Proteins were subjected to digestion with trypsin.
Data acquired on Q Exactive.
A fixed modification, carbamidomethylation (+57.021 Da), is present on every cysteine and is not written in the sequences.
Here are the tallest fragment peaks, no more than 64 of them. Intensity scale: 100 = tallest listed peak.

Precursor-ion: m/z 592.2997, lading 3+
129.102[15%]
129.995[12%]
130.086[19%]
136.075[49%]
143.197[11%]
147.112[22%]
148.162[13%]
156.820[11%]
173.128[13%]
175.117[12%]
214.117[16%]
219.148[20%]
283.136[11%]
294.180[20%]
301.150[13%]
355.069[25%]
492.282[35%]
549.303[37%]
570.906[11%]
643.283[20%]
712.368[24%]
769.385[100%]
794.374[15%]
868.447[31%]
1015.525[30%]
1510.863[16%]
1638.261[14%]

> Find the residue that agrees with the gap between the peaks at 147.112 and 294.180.
Peak-to-peak difference 147.068; matches phenylalanine (F), residue mass 147.068.

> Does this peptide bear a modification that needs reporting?
No modifications to list.

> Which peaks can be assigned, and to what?
147.112 y1, 294.180 y2, 492.282 y4, 549.303 y5, 712.368 y6, 769.385 y7, 868.447 y8, 1015.525 y9, 214.117 b2, 301.150 b3, 129.102 y1-H2O, 130.086 y1-NH3, 283.136 b3-H2O, 643.283 b6-H2O, 136.075 imm. Y

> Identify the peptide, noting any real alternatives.
VNSMQTVFVGYGPTFK, 0.99

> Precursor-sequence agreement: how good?
A theoretical m/z of 592.2993 puts the error at +0.7 ppm.

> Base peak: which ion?
m/z 769.385 is y7: the last 7 residues (GYGPTFK), charge 1+.

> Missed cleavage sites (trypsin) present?
No.